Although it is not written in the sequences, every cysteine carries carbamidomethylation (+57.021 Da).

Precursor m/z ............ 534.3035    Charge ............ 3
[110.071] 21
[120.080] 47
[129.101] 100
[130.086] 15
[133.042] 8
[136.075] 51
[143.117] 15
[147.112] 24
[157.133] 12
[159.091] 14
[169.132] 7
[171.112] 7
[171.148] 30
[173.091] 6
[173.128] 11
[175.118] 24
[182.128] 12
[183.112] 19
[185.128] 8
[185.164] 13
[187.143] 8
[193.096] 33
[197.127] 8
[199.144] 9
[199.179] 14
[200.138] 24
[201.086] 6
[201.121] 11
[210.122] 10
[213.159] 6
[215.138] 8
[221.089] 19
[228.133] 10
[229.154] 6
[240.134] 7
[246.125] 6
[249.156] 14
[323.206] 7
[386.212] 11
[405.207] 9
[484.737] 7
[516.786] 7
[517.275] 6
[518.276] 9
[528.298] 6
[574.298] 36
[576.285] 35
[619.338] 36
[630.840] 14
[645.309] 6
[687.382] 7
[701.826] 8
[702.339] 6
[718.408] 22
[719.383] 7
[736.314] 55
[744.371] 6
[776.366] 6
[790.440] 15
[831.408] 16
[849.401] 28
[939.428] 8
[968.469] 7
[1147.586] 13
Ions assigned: {"y1": 175.12, "y3": 405.21, "y5": 619.34, "y6": 718.41, "y9++": 516.79, "y10": 1147.59, "y10++": 574.30, "y11++": 630.84, "y12++": 687.38, "b2": 228.13, "b2-H2O": 210.12, "b3-H2O": 323.21, "a2": 200.14, "p-H2O+++": 528.30}
Proposed sequence: QVIIN[Deamidated]GEKVTITER (95%)
Mods: deamidation on N5; Formula: C69H121N19O24; Theoretical neutral mass: 1599.8832 Da; Precursor error: +3.4 ppm; Intensity explained: 22%; Bonds covered: 8 of 13; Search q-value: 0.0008; Measured neutral mass: 1599.889 Da

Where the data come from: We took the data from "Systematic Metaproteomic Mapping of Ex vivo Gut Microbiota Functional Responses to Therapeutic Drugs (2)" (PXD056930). Sample conditions: organism: human gut metagenome; material: feces (ex vivo cultured gut microbiota). The proteins were cleaved with trypsin. Fragmentation: HCD; instrument: Orbitrap Exploris 480.